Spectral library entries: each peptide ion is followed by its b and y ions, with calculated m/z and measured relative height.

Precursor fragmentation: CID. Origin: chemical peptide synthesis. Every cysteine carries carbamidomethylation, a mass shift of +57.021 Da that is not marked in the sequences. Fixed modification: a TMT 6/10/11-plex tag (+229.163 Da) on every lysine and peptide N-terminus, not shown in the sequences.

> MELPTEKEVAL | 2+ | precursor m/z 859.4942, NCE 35
361.211 9 "b1"; 490.253 50 "b2"; 558.329 2 "y8^2"
603.337 39 "b3"; 614.871 5 "y9^2"; 644.373 13 "b7^2"
679.392 3 "y10^2"; 700.390 8 "b4"; 708.894 97 "b8^2"
758.428 81 "b9^2"; 788.508 19 "y5"; 793.947 100 "b10^2"
801.438 5 "b5"; 917.551 4 "y6"; 930.480 14 "b6"
1018.598 3 "y7"; 1115.651 62 "y8"; 1228.735 21 "y9"
1287.738 2 "b7"; 1357.778 10 "y10"

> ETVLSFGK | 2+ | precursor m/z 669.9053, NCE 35
359.213 40 "b1"; 376.276 14 "y1"; 433.297 52 "y2"
440.279 1 "y6^2"; 460.260 52 "b2"; 559.329 80 "b3"
580.366 47 "y3"; 672.413 11 "b4"; 759.445 38 "b5"
780.482 100 "y5"; 879.550 37 "y6"; 906.513 15 "b6"
963.535 12 "b7"; 980.598 63 "y7"

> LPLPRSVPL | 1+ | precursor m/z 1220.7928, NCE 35
343.254 9 "b1"; 440.307 16 "b2"; 553.391 94 "b3"
571.356 3 "y5"; 650.444 8 "b4"; 668.409 51 "y6"
781.493 5 "y7"; 806.545 68 "b5"; 878.546 100 "y8"
893.577 71 "b6"; 992.645 91 "b7"; 1089.698 44 "b8"

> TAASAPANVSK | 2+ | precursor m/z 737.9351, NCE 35
331.218 12 "b1"; 374.232 5 "y5^2"; 376.276 10 "y1"
402.255 16 "b2"; 463.308 23 "y2"; 473.292 26 "b3"
501.793 2 "y8^2"; 560.324 34 "b4"; 562.376 6 "y3"
572.830 1 "y10^2"; 631.361 57 "b5"; 676.419 11 "y4"
747.456 3 "y5"; 799.451 4 "b7"; 844.509 100 "y6"
913.494 10 "b8"; 915.546 19 "y7"; 1002.578 25 "y8"
1012.562 13 "b9"; 1073.615 20 "y9"; 1099.594 6 "b10"
1144.652 18 "y10"

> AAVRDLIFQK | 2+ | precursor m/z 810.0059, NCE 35
301.207 13 "b1"; 372.244 17 "b2"; 376.276 100 "y1"
471.313 13 "b3"; 504.334 23 "y2"; 558.342 7 "b8^2"
574.853 7 "y7^2"; 622.372 13 "b9^2"; 624.387 3 "y8^2"
627.414 30 "b4"; 651.403 63 "y3"; 659.906 27 "y9^2"
742.441 97 "b5"; 764.487 27 "y4"; 855.525 17 "b6"
877.571 97 "y5"; 968.609 27 "b7"; 992.598 43 "y6"
1115.677 27 "b8"; 1148.699 7 "y7"; 1243.736 50 "b9"
1247.767 7 "y8"; 1318.804 7 "y9"

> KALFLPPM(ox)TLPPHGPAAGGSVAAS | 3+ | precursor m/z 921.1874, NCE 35
386.278 6 "b3^2"; 459.812 19 "b4^2"; 516.354 53 "b5^2"
539.767 2 "y13^2"; 564.881 17 "b6^2"; 587.428 8 "b1"
588.294 9 "y14^2"; 613.407 2 "b7^2"; 619.305 4 "y8"
658.465 8 "b2"; 686.925 11 "b8^2"; 690.342 4 "y9"
695.360 9 "y16^2"; 737.449 32 "b9^2"; 768.877 9 "y17^2"
771.549 23 "b3"; 787.394 17 "y10"; 793.991 68 "b10^2"
817.404 13 "y18^2"; 842.517 9 "b11^2"; 844.416 11 "y11"
865.930 72 "y19^2"; 959.573 15 "b13^2"; 981.475 11 "y12"
988.084 8 "b14^2"; 996.006 2 "y21^2"; 1031.702 100 "b5"
1036.610 4 "b15^2"; 1052.548 4 "y22^2"; 1072.129 8 "b16^2"
1078.528 6 "y13"; 1088.067 4 "y23^2"; 1107.647 15 "b17^2"
1128.755 2 "b6"; 1136.158 6 "b18^2"; 1164.669 6 "b19^2"
1175.580 57 "y14"; 1208.185 9 "b20^2"; 1225.807 4 "b7"
1257.719 21 "b21^2"; 1288.664 4 "y15"; 1293.238 6 "b22^2"
1389.712 4 "y16"; 1586.974 6 "b10"; 1633.800 4 "y18"
1684.027 6 "b11"; 1730.853 6 "y19"

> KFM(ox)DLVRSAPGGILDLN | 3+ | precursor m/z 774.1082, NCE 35
498.783 15 "b4^2"; 587.428 23 "b1"; 644.361 4 "y6"
682.910 4 "b7^2"; 761.944 23 "b9^2"; 798.436 8 "y8"
867.492 15 "b12^2"; 924.034 54 "b13^2"; 980.576 42 "b14^2"
1038.090 100 "b15^2"; 1094.632 19 "b16^2"

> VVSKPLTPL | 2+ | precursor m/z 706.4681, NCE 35
229.155 5 "y2"; 329.239 11 "b1"; 330.202 3 "y3"
428.307 7 "b2"; 436.802 18 "b4^2"; 443.286 2 "y4"
485.328 3 "b5^2"; 492.818 1 "y7^2"; 515.339 5 "b3"
540.339 6 "y5"; 541.871 34 "b6^2"; 592.394 100 "b7^2"
640.921 31 "b8^2"; 872.597 13 "b4"; 897.597 5 "y6"
969.650 1 "b5"; 984.629 9 "y7"; 1082.734 4 "b6"
1083.698 14 "y8"; 1183.781 10 "b7"

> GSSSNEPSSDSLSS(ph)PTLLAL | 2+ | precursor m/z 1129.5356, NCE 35
461.256 3 "b3"; 530.355 5 "y5"; 548.288 4 "b4"
627.408 11 "y6"; 662.331 5 "b5"; 791.373 38 "b6"
794.406 5 "y7"; 881.438 11 "y8"; 975.458 8 "b8"
994.522 12 "y9"; 1062.490 39 "b9"; 1081.554 100 "y10"
1177.517 9 "b10"; 1196.581 11 "y11"; 1264.549 6 "b11"
1377.633 28 "b12"; 1464.665 10 "b13"; 1467.698 21 "y14"
1631.664 14 "b14"; 1829.764 3 "b16"; 1942.848 8 "b17"

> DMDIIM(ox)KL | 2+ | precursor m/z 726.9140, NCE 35
345.197 12 "b1"; 476.238 5 "b2"; 489.360 10 "y2"
554.819 19 "y7^2"; 591.265 71 "b3"; 636.395 8 "y3"
661.367 100 "b7^2"; 704.349 26 "b4"; 749.479 7 "y4"
817.433 13 "b5"; 862.563 33 "y5"; 964.468 4 "b6"
977.590 3 "y6"; 1108.631 7 "y7"

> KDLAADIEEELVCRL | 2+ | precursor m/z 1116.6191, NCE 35
448.234 4 "y3"; 547.302 8 "y4"; 587.428 16 "b1"
593.366 3 "b7^2"; 657.887 7 "b8^2"; 660.386 14 "y5"
702.455 67 "b2"; 722.408 8 "b9^2"; 765.895 1 "y13^2"
786.930 36 "b10^2"; 789.429 19 "y6"; 815.539 14 "b3"
843.472 20 "b11^2"; 886.576 20 "b4"; 893.006 8 "b12^2"
918.471 25 "y7"; 957.613 16 "b5"; 973.021 3 "b13^2"
1047.514 12 "y8"; 1051.072 39 "b14^2"; 1072.640 100 "b6"
1160.598 87 "y9"; 1185.724 7 "b7"; 1275.625 10 "y10"
1314.767 18 "b8"; 1346.662 10 "y11"; 1417.699 14 "y12"
1443.810 15 "b9"; 1530.783 50 "y13"; 1572.852 15 "b10"
1645.810 8 "y14"; 1685.936 3 "b11"; 1785.005 6 "b12"